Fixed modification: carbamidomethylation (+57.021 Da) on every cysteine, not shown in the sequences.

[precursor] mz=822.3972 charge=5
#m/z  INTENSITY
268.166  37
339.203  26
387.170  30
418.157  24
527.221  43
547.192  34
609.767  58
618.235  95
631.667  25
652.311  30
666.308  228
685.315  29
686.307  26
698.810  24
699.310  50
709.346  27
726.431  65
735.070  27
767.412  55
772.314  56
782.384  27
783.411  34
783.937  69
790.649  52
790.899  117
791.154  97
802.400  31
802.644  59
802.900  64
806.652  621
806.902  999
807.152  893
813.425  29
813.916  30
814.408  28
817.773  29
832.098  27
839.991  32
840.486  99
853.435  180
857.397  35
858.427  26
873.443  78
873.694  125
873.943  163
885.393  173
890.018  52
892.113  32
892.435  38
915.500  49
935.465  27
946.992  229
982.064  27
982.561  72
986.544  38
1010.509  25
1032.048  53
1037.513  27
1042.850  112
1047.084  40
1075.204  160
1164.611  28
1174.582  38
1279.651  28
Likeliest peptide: AEWCAPGIPPNLEDPNM(ox)HGLPFDAALRPHQSEQLQR, 0.90
Modifications: oxidation on M17; Mass error: +0.4 ppm; Matched intensity: 26%; From protein: histidine kinase (MXAN_0612, Q1DEP3); Residues: 227-262; Stretches of unproven order: A1-E2, P6-G7, N11-D14, P15-H18, G19-L20, P21-D23, A24-R36
Peak identities: 767.412 (y13²⁺) | 946.992 (y16²⁺) | 631.667 (y16³⁺) | 1032.048 (y18²⁺) | 1279.651 (y22²⁺) | 853.435 (y22³⁺) | 1010.509 (y26³⁺) | 1042.850 (y27³⁺) | 1075.204 (y28³⁺) | 782.384 (y34⁵⁺) | 387.170 (b3) | 547.192 (b4) | 618.235 (b5) | 772.314 (b7) | 885.393 (b8) | 268.166 (int. PGI) | 339.203 (int. APGI) | 418.157 (int. WCA) | 666.308 (int. PNM(ox)HGL)

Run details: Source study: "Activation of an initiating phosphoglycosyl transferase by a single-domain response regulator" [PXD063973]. The sample comes from Myxococcus xanthus DK 1622. Recorded for this sample: strain: DK1622 background; material: cells. The proteins had been digested by trypsin. Spectra were acquired by HCD fragmentation; the instrument was Orbitrap Exploris 480.